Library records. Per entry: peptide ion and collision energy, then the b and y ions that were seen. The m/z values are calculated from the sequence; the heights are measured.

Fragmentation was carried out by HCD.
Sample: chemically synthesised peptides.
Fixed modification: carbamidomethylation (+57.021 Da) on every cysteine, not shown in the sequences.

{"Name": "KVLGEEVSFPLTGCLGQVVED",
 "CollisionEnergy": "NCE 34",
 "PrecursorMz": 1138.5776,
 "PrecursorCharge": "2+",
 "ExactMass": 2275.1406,
 "msms": [[134.045, 3, "y1+"], [228.171, 7, "b2+"], [263.087, 18, "y2+"], [341.255, 15, "b3+"], [362.156, 13, "y3+"], [461.224, 6, "y4+"], [527.319, 19, "b5+"], [543.795, 10, "b10++"], [589.283, 5, "y5+"], [600.337, 3, "b11++"], [646.304, 4, "y6+"], [650.861, 11, "b12++"], [656.361, 30, "b6+"], [679.372, 3, "b13++"], [755.430, 53, "b7+"], [759.388, 13, "y7+"], [815.929, 3, "b15++"], [842.462, 30, "b8+"], [844.440, 7, "b16++"], [908.469, 10, "b17++"], [958.003, 8, "b18++"], [976.440, 2, "y9+"], [989.530, 100, "b9+"], [1007.538, 3, "b19++"], [1086.583, 5, "b10+"], [1199.667, 26, "b11+"], [1287.625, 12, "y12+"], [1300.715, 13, "b12+"], [1357.736, 6, "b13+"]]}

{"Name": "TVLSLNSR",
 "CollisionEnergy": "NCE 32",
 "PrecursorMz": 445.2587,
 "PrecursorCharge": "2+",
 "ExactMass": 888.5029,
 "msms": [[175.119, 4, "y1+"], [201.123, 32, "b2+"], [262.151, 2, "y2+"], [376.194, 5, "y3+"], [489.278, 10, "y4+"], [576.310, 42, "y5+"], [689.394, 100, "y6+"], [788.462, 2, "y7+"]]}

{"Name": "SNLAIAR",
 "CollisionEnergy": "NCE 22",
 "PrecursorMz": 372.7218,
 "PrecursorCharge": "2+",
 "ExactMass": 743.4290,
 "msms": [[175.119, 8, "y1+"], [202.082, 86, "b2+"], [246.156, 21, "y2+"], [272.184, 7, "y5++"], [315.166, 21, "b3+"], [329.206, 2, "y6++"], [359.240, 88, "y3+"], [386.203, 5, "b4+"], [430.277, 100, "y4+"], [543.361, 87, "y5+"], [657.404, 2, "y6+"]]}

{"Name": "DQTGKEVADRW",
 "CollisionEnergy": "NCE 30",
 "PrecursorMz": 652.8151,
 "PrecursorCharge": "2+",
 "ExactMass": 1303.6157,
 "msms": [[205.097, 11, "y1+"], [244.093, 100, "b2+"], [345.140, 26, "b3+"], [361.198, 47, "y2+"], [402.162, 11, "b4+"], [452.238, 11, "y7++"], [476.225, 11, "y3+"], [480.749, 21, "y8++"], [530.257, 5, "b5+"], [531.272, 89, "y9++"], [547.262, 53, "y4+"], [550.770, 26, "b10++"], [595.302, 58, "y10++"], [646.331, 68, "y5+"], [659.299, 21, "b6+"], [758.368, 11, "b7+"], [775.373, 95, "y6+"], [903.468, 26, "y7+"], [944.432, 11, "b9+"], [960.490, 79, "y8+"], [1061.537, 58, "y9+"]]}